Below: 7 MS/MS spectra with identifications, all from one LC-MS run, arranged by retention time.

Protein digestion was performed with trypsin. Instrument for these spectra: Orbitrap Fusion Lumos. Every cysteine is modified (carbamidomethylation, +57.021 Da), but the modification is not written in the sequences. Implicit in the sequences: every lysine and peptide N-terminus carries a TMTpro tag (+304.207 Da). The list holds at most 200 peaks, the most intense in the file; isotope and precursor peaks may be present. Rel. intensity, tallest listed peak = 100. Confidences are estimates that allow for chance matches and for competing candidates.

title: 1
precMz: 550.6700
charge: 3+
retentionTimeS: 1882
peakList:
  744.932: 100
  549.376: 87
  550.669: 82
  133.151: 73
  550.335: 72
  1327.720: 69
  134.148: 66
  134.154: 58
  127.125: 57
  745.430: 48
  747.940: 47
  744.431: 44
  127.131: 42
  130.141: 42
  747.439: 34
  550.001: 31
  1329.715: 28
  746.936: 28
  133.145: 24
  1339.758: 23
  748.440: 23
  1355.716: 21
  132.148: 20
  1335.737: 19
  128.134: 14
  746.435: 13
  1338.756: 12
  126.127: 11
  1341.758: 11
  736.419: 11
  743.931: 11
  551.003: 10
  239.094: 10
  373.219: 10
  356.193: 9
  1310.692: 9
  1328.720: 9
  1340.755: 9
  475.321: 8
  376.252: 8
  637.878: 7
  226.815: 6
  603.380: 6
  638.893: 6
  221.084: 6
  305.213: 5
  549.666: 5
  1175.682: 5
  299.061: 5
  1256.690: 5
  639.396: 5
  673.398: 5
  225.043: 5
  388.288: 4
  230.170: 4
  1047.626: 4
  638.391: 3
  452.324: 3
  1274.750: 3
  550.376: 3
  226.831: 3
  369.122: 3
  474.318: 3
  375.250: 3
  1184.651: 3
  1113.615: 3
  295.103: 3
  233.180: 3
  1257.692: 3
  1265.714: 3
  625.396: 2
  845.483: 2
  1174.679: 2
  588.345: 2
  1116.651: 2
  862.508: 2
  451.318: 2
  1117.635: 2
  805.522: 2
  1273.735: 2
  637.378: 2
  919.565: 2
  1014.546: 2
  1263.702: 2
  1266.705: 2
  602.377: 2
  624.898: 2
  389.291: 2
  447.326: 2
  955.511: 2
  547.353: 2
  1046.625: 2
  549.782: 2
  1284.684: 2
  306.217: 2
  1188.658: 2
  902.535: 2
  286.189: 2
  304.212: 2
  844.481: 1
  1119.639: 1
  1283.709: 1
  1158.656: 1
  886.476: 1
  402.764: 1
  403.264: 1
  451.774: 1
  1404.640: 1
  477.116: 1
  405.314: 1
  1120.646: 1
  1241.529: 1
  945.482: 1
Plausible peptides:
- AVQQNKPTR (confidence 0.90)
Matched intensity: 39%
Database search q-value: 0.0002
Neutral mass: 1648.988 Da
Ions assigned: reporter ion 126.13 | reporter ion 127.13 | reporter ion 127.13 | reporter ion 128.13 | reporter ion 130.14 | reporter ion 132.15 | reporter ion 133.15 | reporter ion 133.15 | reporter ion 134.15 | reporter ion 134.15 | whole tag 305.21 | whole tag 13C 306.22 | y3-17 356.19 | y3 373.22 | b1 376.25 | a2 447.33 | y5-17^2 451.77 | b2 475.32 | prec^3 550.67 | prec^3 13C 551.00 | y7^2 588.35 | b3 603.38 | y8^2 637.88 | y4 805.52 | b5 845.48 | y5-17 902.54 | y5 919.57 | y6 1047.63 | y7-17 1158.66 | y7 1175.68 | y8 1274.75

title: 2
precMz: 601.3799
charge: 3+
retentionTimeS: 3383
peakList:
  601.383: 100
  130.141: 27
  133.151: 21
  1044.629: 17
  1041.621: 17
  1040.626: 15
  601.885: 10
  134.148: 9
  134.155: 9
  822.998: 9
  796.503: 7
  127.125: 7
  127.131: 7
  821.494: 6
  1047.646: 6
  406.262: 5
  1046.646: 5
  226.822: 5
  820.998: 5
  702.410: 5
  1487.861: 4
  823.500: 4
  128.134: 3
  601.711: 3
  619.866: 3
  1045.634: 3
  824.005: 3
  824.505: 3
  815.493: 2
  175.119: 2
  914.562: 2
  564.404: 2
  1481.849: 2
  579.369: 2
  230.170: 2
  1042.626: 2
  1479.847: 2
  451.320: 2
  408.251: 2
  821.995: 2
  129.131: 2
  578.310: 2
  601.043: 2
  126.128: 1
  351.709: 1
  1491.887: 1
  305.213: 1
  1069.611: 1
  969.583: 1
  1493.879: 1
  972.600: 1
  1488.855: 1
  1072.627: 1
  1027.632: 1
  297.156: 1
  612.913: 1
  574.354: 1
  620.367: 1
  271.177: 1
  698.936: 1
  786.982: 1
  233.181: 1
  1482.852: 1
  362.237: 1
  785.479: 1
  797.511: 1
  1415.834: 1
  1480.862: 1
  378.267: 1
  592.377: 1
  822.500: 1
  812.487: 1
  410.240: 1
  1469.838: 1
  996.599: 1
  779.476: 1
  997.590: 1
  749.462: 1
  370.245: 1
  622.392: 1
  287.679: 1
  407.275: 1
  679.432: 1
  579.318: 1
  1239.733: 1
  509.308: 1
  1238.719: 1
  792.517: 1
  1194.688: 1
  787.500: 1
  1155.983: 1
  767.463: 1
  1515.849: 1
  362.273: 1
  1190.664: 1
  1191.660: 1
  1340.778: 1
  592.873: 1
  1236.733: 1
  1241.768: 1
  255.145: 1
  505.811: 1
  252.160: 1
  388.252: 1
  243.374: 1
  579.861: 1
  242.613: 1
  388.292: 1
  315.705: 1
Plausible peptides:
- TGDKLDIK (confidence 0.90)
Matched intensity: 53%
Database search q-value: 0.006
Neutral mass: 1801.118 Da
Ions assigned: reporter ion 126.13 | reporter ion 127.13 | reporter ion 127.13 | reporter ion 128.13 | reporter ion 129.13 | reporter ion 130.14 | reporter ion 133.15 | reporter ion 134.15 | reporter ion 134.16 | whole tag 305.21 | a1 378.27 | y4-17^2 388.25 | b1 406.26 | y1 451.32 | b4^2 505.81 | y2 564.40 | b3 578.31 | b3 13C 579.32 | prec^3 601.38 | y5^2 612.91 | b6^2 619.87 | b6^2 13C 620.37 | y3 679.43 | y7^2 698.94 | y4 792.52 | b6 1238.72

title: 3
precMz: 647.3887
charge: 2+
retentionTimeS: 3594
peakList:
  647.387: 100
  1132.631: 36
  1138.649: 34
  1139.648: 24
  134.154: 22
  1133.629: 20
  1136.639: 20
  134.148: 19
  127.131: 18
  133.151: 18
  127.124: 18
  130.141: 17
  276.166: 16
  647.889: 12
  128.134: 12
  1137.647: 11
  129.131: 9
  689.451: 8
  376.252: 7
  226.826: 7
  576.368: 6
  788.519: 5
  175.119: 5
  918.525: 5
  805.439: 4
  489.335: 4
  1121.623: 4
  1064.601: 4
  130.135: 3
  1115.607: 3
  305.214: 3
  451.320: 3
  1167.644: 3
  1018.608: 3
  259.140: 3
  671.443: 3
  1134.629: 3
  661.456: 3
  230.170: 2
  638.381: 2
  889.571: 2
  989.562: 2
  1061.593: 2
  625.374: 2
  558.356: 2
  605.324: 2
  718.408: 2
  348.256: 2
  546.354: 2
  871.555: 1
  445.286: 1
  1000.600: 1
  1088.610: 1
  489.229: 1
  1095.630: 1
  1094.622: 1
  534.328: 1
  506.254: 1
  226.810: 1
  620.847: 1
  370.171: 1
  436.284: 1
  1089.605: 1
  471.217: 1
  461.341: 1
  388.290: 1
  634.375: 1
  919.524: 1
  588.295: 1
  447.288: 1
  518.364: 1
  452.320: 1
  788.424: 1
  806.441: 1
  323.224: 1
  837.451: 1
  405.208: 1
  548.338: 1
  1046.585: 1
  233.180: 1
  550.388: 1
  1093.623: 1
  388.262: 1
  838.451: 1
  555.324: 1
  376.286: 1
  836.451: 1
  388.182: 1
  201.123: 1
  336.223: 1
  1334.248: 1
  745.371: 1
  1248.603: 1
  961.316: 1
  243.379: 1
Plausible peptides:
- AISIVTETR (confidence 0.99)
Matched intensity: 62%
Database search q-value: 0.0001
Neutral mass: 1292.763 Da
Ions assigned: reporter ion 127.12 | reporter ion 127.13 | reporter ion 128.13 | reporter ion 129.13 | reporter ion 130.14 | reporter ion 130.14 | reporter ion 133.15 | reporter ion 134.15 | reporter ion 134.15 | y1 175.12 | y2-17 259.14 | y2 276.17 | whole tag 305.21 | a1 348.26 | b1 376.25 | y3-17 388.18 | y3 405.21 | a2 461.34 | y4-17 489.23 | b2 489.34 | y4 506.25 | b3-18 558.36 | b3 576.37 | y5-17 588.30 | y5 605.32 | prec-18^2 638.38 | prec^2 647.39 | prec^2 13C 647.89 | a4 661.46 | b4-18 671.44 | b4 689.45 | y6 718.41 | b5 788.52 | y7 805.44 | y7 13C 806.44 | b6-18 871.56 | b6 889.57 | y8 918.53 | y8 13C 919.52 | b7-18 1000.60 | b7 1018.61

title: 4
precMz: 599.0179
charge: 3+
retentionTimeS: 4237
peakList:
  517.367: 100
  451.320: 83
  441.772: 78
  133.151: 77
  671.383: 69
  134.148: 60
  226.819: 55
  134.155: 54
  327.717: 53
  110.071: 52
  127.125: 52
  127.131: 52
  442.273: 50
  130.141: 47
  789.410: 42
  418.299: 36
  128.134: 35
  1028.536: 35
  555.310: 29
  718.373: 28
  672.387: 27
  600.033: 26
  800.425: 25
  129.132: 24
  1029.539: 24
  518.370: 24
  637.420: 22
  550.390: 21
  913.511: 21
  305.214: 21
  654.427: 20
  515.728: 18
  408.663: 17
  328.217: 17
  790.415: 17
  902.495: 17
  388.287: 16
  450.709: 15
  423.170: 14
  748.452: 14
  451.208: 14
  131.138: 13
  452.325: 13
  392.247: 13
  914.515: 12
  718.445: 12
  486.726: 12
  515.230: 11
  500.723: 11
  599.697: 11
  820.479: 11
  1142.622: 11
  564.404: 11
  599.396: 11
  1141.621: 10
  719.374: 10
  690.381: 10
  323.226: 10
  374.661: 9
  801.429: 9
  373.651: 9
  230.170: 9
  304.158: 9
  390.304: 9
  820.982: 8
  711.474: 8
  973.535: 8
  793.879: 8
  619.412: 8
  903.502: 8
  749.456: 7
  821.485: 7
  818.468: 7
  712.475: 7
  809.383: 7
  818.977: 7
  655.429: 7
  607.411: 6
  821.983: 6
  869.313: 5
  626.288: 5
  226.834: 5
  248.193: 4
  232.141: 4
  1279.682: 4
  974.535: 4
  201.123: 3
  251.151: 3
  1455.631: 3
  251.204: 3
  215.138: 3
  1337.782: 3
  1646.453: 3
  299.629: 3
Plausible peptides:
- IVHIDIEPTQIGR (confidence 0.99)
Matched intensity: 59%
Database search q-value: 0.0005
Neutral mass: 1794.032 Da
Ions assigned: imm. H 110.07 | reporter ion 127.13 | reporter ion 127.13 | reporter ion 128.13 | reporter ion 129.13 | reporter ion 130.14 | reporter ion 131.14 | reporter ion 133.15 | reporter ion 134.15 | reporter ion 134.16 | y2 232.14 | internal-HI 251.15 | whole tag 305.21 | b3^2 327.72 | b3^2 13C 328.22 | a1 390.30 | b1 418.30 | b5^2 441.77 | b5^2 13C 442.27 | b2 517.37 | b2 13C 518.37 | b3 654.43 | b3 13C 655.43 | y6 671.38 | y6 13C 672.39 | y7 800.43 | y7 13C 801.43 | y8 913.51 | y8 13C 914.52 | y9 1028.54 | y9 13C 1029.54 | y10 1141.62 | y10 13C 1142.62

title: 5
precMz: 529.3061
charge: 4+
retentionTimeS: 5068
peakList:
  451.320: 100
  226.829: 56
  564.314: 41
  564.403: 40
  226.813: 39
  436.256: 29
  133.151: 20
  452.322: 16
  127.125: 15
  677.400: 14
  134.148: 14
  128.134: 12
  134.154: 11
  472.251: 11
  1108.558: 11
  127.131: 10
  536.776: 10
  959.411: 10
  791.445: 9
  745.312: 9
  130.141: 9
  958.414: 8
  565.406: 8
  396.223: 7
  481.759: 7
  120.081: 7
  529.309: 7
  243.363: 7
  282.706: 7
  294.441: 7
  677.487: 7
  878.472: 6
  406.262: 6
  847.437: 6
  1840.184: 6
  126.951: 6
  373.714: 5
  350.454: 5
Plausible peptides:
- MQLNSTEISELIK (confidence 0.99)
Matched intensity: 65%
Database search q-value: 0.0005
Neutral mass: 2113.195 Da
Ions assigned: reporter ion 127.13 | reporter ion 127.13 | reporter ion 128.13 | reporter ion 130.14 | reporter ion 133.15 | reporter ion 134.15 | reporter ion 134.15 | y2^2 282.71 | b1 436.26 | y1 451.32 | y1 13C 452.32 | prec^4 529.31 | b2 564.31 | y2 564.40 | y2 13C 565.41 | b3 677.40 | y3 677.49 | b4 791.45 | b5 878.47 | b7 1108.56

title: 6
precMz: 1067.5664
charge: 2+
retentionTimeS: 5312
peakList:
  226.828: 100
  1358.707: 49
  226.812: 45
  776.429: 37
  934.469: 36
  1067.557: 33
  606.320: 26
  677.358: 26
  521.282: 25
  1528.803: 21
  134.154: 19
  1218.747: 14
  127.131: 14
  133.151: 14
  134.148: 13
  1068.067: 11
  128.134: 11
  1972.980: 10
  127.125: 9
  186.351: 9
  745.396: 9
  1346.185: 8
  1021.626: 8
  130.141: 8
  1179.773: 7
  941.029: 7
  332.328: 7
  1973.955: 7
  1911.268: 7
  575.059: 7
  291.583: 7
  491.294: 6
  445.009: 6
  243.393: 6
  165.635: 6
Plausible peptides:
- WDAVPVLDAGGLDAFQR (confidence 0.90)
Matched intensity: 50%
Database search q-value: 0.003
Neutral mass: 2133.118 Da
Ions assigned: reporter ion 127.13 | reporter ion 127.13 | reporter ion 128.13 | reporter ion 130.14 | reporter ion 133.15 | reporter ion 134.15 | reporter ion 134.15 | b1 491.29 | y4 521.28 | b2 606.32 | b3 677.36 | b4 776.43 | y9 934.47 | y13 1358.71 | y15 1528.80

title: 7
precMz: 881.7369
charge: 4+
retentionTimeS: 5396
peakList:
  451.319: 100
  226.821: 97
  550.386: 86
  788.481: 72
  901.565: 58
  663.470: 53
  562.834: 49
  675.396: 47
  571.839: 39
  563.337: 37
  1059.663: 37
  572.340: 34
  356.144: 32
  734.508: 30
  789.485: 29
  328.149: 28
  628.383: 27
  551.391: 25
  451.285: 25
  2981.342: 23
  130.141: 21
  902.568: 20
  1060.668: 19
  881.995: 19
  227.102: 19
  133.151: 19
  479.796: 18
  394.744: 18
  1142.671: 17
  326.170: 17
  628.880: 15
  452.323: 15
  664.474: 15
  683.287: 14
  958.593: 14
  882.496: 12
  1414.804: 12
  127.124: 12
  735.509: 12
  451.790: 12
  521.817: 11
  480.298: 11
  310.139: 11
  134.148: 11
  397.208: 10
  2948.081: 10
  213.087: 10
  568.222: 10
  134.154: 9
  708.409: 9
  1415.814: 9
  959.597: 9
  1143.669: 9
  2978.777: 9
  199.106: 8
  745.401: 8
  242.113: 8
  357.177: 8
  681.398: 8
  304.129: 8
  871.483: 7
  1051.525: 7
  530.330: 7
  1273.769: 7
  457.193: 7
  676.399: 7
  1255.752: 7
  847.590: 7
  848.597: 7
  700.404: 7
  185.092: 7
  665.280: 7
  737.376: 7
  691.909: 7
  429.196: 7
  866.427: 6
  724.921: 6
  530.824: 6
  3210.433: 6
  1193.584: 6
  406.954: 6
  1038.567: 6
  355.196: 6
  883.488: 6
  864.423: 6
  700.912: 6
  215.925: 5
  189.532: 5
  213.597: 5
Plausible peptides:
- LGAEIIGTTLSGYTTPETPEEPDLALVK (confidence 0.90)
Matched intensity: 61%
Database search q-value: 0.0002
Neutral mass: 3522.918 Da
Ions assigned: reporter ion 127.12 | reporter ion 130.14 | reporter ion 133.15 | reporter ion 134.15 | reporter ion 134.15 | internal-PD-28 185.09 | internal-TP 199.11 | internal-PD 213.09 | internal-PE 227.10 | internal-TPE-18 310.14 | internal-PDL 326.17 | internal-TPE 328.15 | internal-PEE 356.14 | internal-PDLA 397.21 | internal-TTPE 429.20 | y1 451.32 | y1 13C 452.32 | internal-ETPE 457.19 | y2 550.39 | y2 13C 551.39 | internal-PEEPD 568.22 | y3 663.47 | y3 13C 664.47 | b4 675.40 | b4 13C 676.40 | internal-PETPEE 683.29 | y4 734.51 | y4 13C 735.51 | y25^4 745.40 | b5 788.48 | b5 13C 789.49 | y5 847.59 | y5 13C 848.60 | y13^2 871.48 | b6 901.57 | b6 13C 902.57 | b7 958.59 | b7 13C 959.60 | y7 1059.66 | y7 13C 1060.67 | b9-18 1142.67 | b9-18 13C 1143.67 | b10-18 1255.75 | b10 1273.77 | y10 1414.80 | y10 13C 1415.81